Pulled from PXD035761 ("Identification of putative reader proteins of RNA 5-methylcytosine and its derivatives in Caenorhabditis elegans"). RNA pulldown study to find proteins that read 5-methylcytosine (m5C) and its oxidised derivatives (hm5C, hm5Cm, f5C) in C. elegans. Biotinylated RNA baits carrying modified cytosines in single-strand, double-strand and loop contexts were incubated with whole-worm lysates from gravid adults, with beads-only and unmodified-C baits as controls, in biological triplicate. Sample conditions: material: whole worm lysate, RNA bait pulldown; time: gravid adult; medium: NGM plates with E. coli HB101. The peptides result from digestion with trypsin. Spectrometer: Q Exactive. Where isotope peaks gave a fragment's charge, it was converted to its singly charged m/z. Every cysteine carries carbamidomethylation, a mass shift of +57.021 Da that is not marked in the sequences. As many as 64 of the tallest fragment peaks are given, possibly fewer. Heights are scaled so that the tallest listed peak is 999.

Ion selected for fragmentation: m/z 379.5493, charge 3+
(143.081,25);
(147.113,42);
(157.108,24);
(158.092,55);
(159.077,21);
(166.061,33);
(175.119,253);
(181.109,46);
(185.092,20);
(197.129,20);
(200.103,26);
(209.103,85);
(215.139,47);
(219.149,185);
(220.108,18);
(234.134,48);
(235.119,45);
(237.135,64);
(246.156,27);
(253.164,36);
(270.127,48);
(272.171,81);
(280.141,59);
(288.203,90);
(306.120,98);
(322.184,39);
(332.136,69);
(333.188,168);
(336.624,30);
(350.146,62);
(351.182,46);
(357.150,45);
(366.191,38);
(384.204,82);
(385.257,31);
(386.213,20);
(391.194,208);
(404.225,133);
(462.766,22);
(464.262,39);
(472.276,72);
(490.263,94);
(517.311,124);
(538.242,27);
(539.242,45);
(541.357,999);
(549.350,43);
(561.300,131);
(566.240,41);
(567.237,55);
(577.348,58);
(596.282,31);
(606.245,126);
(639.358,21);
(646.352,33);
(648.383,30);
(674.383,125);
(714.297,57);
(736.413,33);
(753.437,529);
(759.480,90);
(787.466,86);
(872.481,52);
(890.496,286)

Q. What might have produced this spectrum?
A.
- FVHPDLRPR | 0.98

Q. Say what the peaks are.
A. {"y_1-H2O": 157.108, "y_1-NH3": 158.092, "y_1": 175.119, "a_2": 219.149, "internal HP": 235.119, "internal VH": 237.135, "y_2": 272.171, "internal HPD": 350.146, "b_3-H2O": 366.191, "b_3": 384.204, "y_4": 541.357, "b_5": 596.282, "y_5-NH3": 639.358, "y_6-NH3": 736.413, "y_6": 753.437, "y_7-H2O": 872.481, "y_7": 890.496}

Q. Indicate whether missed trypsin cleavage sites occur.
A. None were missed.